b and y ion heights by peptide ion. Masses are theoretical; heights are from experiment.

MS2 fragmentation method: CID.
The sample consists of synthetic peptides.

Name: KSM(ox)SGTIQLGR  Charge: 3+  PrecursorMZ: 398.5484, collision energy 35
```text
(173.116, 43) "y3^2+"
(175.119, 116) "y1"
(182.088, 3) "b3^2+"
(216.134, 15) "b2"
(232.140, 296) "y2"
(237.145, 172) "y4^2+"
(254.115, 15) "b5^2+"
(293.687, 111) "y5^2+"
(304.639, 41) "b6^2+"
(345.224, 670) "y3"
(361.181, 331) "b7^2+"
(363.170, 70) "b3"
(372.722, 88) "y7^2+"
(416.238, 530) "y8^2+"
(425.210, 274) "b8^2+"
(450.202, 63) "b4"
(473.283, 755) "y4"
(481.752, 178) "b9^2+"
(507.223, 90) "b5"
(510.263, 101) "b10^2+"
(533.271, 1000) "y10^2+"
(586.367, 24) "y5"
(608.271, 119) "b6"
(687.415, 5) "y6"
(721.355, 91) "b7"
(831.468, 16) "y8"
(849.413, 18) "b8"
```

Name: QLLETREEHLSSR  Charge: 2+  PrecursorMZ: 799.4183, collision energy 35
```text
(242.150, 14) "b2"
(262.151, 34) "y2"
(349.183, 64) "y3"
(355.234, 36) "b3"
(371.216, 8) "b6^2+"
(429.209, 5) "y7^2+"
(462.267, 83) "y4"
(484.277, 28) "b4"
(500.259, 251) "b8^2+"
(507.260, 21) "y8^2+"
(557.784, 1000) "y9^2+"
(599.326, 744) "y5"
(622.305, 22) "y10^2+"
(625.330, 88) "b10^2+"
(678.847, 86) "y11^2+"
(712.362, 129) "b12^2+"
(728.369, 277) "y6"
(735.389, 255) "y12^2+"
(741.425, 61) "b6"
(857.411, 186) "y7"
(870.468, 132) "b7"
(999.511, 468) "b8"
(1013.512, 17) "y8"
(1114.560, 69) "y9"
(1136.569, 53) "b9"
(1243.603, 6) "y10"
(1249.654, 47) "b10"
(1336.686, 20) "b11"
(1356.687, 8) "y11"
(1423.718, 48) "b12"
(1469.771, 7) "y12"
```

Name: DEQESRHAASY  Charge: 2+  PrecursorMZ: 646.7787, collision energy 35
```text
(182.081, 5) "y1"
(245.077, 37) "b2"
(269.113, 86) "y2"
(340.150, 34) "y3"
(373.135, 31) "b3"
(373.159, 31) "b6^2+"
(396.193, 2) "y7^2+"
(411.187, 48) "y4"
(441.689, 230) "b7^2+"
(460.715, 18) "y8^2+"
(477.207, 629) "b8^2+"
(502.178, 35) "b4"
(512.726, 1000) "b9^2+"
(524.744, 223) "y9^2+"
(548.246, 78) "y5"
(556.242, 738) "b10^2+"
(589.210, 209) "b5"
(589.265, 209) "y10^2+"
(704.347, 78) "y6"
(745.311, 136) "b6"
(791.379, 193) "y7"
(882.370, 182) "b7"
(920.422, 134) "y8"
(953.407, 168) "b8"
(1024.444, 89) "b9"
(1048.481, 41) "y9"
(1111.476, 4) "b10"
```

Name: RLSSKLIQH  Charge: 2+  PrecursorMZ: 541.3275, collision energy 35
```text
(156.077, 146) "y1"
(270.192, 24) "b2"
(284.135, 65) "y2"
(286.679, 5) "b5^2+"
(343.221, 8) "b6^2+"
(357.224, 39) "b3"
(363.219, 14) "y6^2+"
(397.219, 87) "y3"
(399.763, 45) "b7^2+"
(444.257, 20) "b4"
(463.277, 14) "y8^2+"
(463.793, 114) "b8^2+"
(510.303, 268) "y4"
(572.352, 90) "b5"
(638.398, 47) "y5"
(685.436, 157) "b6"
(725.430, 103) "y6"
(798.520, 505) "b7"
(812.462, 17) "y7"
(925.547, 82) "y8"
(926.578, 1000) "b8"
```

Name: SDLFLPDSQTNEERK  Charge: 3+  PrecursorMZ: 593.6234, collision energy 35
```text
(203.066, 31) "b2"
(281.153, 1) "y4^2+"
(303.214, 11) "y2"
(316.150, 113) "b3"
(338.175, 1) "y5^2+"
(388.698, 1) "y6^2+"
(432.257, 6) "y3"
(452.728, 2) "y7^2+"
(463.219, 102) "b4"
(496.244, 48) "y8^2+"
(553.757, 15) "y9^2+"
(561.299, 4) "y4"
(576.303, 180) "b5"
(602.284, 491) "y10^2+"
(658.826, 884) "y11^2+"
(673.356, 1) "b6"
(675.342, 10) "y5"
(732.360, 1000) "y12^2+"
(776.390, 16) "y6"
(788.902, 450) "y13^2+"
(816.879, 4) "b14^2+"
(846.415, 16) "y14^2+"
(875.415, 1) "b8"
(904.448, 3) "y7"
(991.480, 6) "y8"
(1104.521, 1) "b10"
(1106.507, 3) "y9"
(1203.560, 1) "y10"
```

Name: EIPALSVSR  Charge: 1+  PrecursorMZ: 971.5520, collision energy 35
```text
(340.187, 1) "b3"
(361.219, 21) "y3"
(411.224, 77) "b4"
(448.251, 34) "y4"
(524.308, 44) "b5"
(561.336, 41) "y5"
(611.340, 30) "b6"
(632.373, 13) "y6"
(710.408, 19) "b7"
(729.425, 198) "y7"
(797.440, 14) "b8"
(842.509, 1000) "y8"
```

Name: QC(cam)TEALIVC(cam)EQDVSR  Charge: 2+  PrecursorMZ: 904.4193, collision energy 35
```text
(262.151, 17) "y2"
(289.096, 6) "b2"
(361.219, 37) "y3"
(390.144, 7) "b3"
(476.246, 57) "y4"
(519.187, 18) "b4"
(553.269, 3) "y9^2+"
(590.224, 35) "b5"
(604.305, 66) "y5"
(645.330, 15) "y11^2+"
(703.308, 95) "b6"
(709.851, 6) "y12^2+"
(733.348, 121) "y6"
(760.375, 9) "y13^2+"
(816.392, 176) "b7"
(840.390, 74) "y14^2+"
(893.378, 471) "y7"
(915.460, 50) "b8"
(992.447, 1000) "y8"
(1075.491, 36) "b9"
(1105.531, 506) "y9"
(1204.534, 29) "b10"
(1218.615, 193) "y10"
(1289.652, 115) "y11"
(1332.592, 29) "b11"
(1418.694, 53) "y12"
(1447.619, 28) "b12"
(1519.742, 55) "y13"
(1546.688, 38) "b13"
(1633.720, 25) "b14"
(1679.773, 2) "y14"
```

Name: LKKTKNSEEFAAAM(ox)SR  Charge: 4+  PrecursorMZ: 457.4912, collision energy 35
```text
(157.781, 5) "b4^3+"
(175.119, 44) "y1"
(205.097, 17) "y3^2+"
(240.615, 142) "y4^2+"
(242.186, 13) "b2"
(262.151, 121) "y2"
(276.134, 313) "y5^2+"
(310.519, 5) "b8^3+"
(311.652, 121) "y6^2+"
(353.533, 19) "b9^3+"
(357.237, 7) "b6^2+"
(370.281, 13) "b3"
(385.187, 84) "y7^2+"
(400.753, 40) "b7^2+"
(402.556, 188) "b10^3+"
(409.186, 334) "y3"
(426.235, 991) "b11^3+"
(449.914, 366) "b12^3+"
(452.879, 3) "y12^3+"
(465.274, 31) "b8^2+"
(471.329, 10) "b4"
(473.593, 359) "b13^3+"
(480.223, 473) "y4"
(486.561, 30) "y13^3+"
(514.229, 81) "y9^2+"
(529.259, 60) "y14^3+"
(529.796, 93) "b9^2+"
(551.261, 503) "y5"
(551.615, 503) "b15^3+"
(557.745, 18) "y10^2+"
(571.958, 60) "y15^3+"
(599.424, 43) "b5"
(603.330, 207) "b10^2+"
(614.767, 9) "y11^2+"
(622.298, 79) "y6"
(638.848, 1000) "b11^2+"
(674.367, 622) "b12^2+"
(678.814, 3) "y12^2+"
(709.886, 96) "b13^2+"
(713.467, 2) "b6"
(729.338, 4) "y13^2+"
(769.366, 1) "y7"
(783.403, 6) "b14^2+"
(800.499, 1) "b7"
(898.409, 1) "y8"
(929.541, 1) "b8"
```

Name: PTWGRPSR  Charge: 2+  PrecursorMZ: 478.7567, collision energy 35
```text
(175.119, 388) "y1"
(199.108, 359) "b2"
(258.156, 23) "y4^2+"
(262.151, 23) "y2"
(286.667, 46) "y5^2+"
(299.658, 9) "b5^2+"
(348.185, 47) "b6^2+"
(359.204, 1000) "y3"
(379.706, 721) "y6^2+"
(385.187, 85) "b3"
(391.701, 67) "b7^2+"
(430.230, 530) "y7^2+"
(442.208, 65) "b4"
(515.305, 59) "y4"
(572.326, 239) "y5"
(598.310, 683) "b5"
(695.362, 93) "b6"
(758.406, 408) "y6"
(782.394, 492) "b7"
(859.453, 137) "y7"
```

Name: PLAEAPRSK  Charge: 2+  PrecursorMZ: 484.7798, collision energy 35
```text
(147.113, 20) "y1"
(211.144, 245) "b2"
(234.145, 10) "y2"
(244.153, 16) "y4^2+"
(279.672, 27) "y5^2+"
(282.181, 130) "b3"
(344.193, 14) "y6^2+"
(368.211, 8) "b7^2+"
(379.711, 226) "y7^2+"
(390.246, 29) "y3"
(411.224, 202) "b4"
(436.253, 141) "y8^2+"
(487.299, 13) "y4"
(558.336, 343) "y5"
(579.314, 20) "b6"
(687.378, 293) "y6"
(735.415, 39) "b7"
(758.416, 1000) "y7"
(822.447, 69) "b8"
(871.500, 97) "y8"
```

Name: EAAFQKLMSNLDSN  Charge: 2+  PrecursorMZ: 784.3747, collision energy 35
```text
(335.120, 145) "y3"
(448.204, 141) "y4"
(460.239, 45) "b8^2+"
(547.251, 132) "b5"
(562.247, 208) "y5"
(648.816, 836) "y11^2+"
(649.279, 836) "y6"
(674.832, 82) "b12^2+"
(675.346, 140) "b6"
(893.403, 106) "y8"
(919.471, 1000) "b8"
(1006.503, 220) "b9"
(1021.498, 291) "y9"
(1120.546, 331) "b10"
(1149.557, 73) "y10"
(1233.630, 438) "b11"
(1348.657, 47) "b12"
```

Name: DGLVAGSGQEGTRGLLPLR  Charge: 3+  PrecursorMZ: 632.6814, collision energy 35
```text
(286.140, 179) "b3"
(288.203, 5) "y2"
(306.216, 4) "y5^2+"
(385.208, 152) "b4"
(385.256, 152) "y3"
(456.245, 110) "b5"
(463.301, 6) "y8^2+"
(491.811, 25) "y9^2+"
(498.340, 40) "y4"
(513.267, 21) "b6"
(556.333, 24) "y10^2+"
(600.299, 48) "b7"
(611.424, 19) "y5"
(614.799, 54) "b13^2+"
(643.310, 11) "b14^2+"
(648.873, 120) "y12^2+"
(657.320, 4) "b8"
(668.445, 22) "y6"
(692.389, 90) "y13^2+"
(699.852, 42) "b15^2+"
(720.900, 609) "y14^2+"
(756.394, 1000) "b16^2+"
(756.418, 1000) "y15^2+"
(785.379, 4) "b9"
(805.952, 414) "y16^2+"
(824.547, 4) "y7"
(861.463, 7) "b18^2+"
(862.494, 3) "y17^2+"
(891.005, 4) "y18^2+"
(914.421, 6) "b10"
(925.594, 1) "y8"
(971.443, 3) "b11"
(982.616, 3) "y9"
(1072.491, 1) "b12"
(1111.658, 1) "y10"
(1285.613, 1) "b14"
(1296.738, 1) "y12"
(1511.781, 1) "b16"
(1511.829, 1) "y15"
```